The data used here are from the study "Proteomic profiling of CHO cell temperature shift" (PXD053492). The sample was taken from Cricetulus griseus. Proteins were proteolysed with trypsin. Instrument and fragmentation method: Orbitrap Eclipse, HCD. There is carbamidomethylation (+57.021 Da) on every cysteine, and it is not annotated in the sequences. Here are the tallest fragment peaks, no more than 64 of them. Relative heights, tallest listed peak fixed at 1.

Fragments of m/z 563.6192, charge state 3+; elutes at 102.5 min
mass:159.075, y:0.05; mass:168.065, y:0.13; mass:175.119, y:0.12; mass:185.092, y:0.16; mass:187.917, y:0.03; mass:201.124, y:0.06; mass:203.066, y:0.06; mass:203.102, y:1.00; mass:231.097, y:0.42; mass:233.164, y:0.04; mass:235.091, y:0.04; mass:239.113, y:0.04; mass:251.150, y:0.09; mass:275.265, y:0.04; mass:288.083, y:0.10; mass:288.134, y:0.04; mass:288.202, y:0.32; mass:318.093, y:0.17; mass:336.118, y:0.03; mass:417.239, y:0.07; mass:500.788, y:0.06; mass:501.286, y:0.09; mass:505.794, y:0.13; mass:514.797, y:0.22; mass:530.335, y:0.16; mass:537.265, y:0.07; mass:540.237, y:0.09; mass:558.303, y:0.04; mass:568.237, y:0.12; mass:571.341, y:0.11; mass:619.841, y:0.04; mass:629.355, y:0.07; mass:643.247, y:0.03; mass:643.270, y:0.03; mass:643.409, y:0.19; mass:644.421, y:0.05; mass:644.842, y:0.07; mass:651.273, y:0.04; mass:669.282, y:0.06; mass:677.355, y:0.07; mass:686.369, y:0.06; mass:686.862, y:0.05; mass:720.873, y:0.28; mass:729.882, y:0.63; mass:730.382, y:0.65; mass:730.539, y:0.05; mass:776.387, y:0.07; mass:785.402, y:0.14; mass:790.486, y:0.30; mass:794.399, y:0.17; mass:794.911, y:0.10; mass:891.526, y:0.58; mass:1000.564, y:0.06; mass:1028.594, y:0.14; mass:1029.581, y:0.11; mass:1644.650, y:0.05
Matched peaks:
ion	m/z
a2+	203.102
y12++ isotope	730.382
y12++	729.882
y7+	891.526
b2+	231.097
y2+	288.202
y6+	790.486
y12-H2O++	720.873
y8++	514.797
y5+	643.409
int. SDD	318.093
y13++	794.399
y4+	530.335
y8+	1028.594
y13-H2O++	785.402
y8-H2O++	505.794
y1+	175.119
y9++	571.341
int. LH	251.150
y11-H2O++	677.355
y3+	417.239
y11++	686.369
int. SD	203.066
int. HT	239.113
y10-H2O++	619.841
b6-H2O+	643.247
ID: TESDDLHTFLLEIR
P(correct): 99%
Molecular formula: C74H117N19O26; Mass error: -3.5 ppm; Backbone bonds with an ion: 12 of 13; Observed mass: 1687.836 Da; Stretches of unproven order: none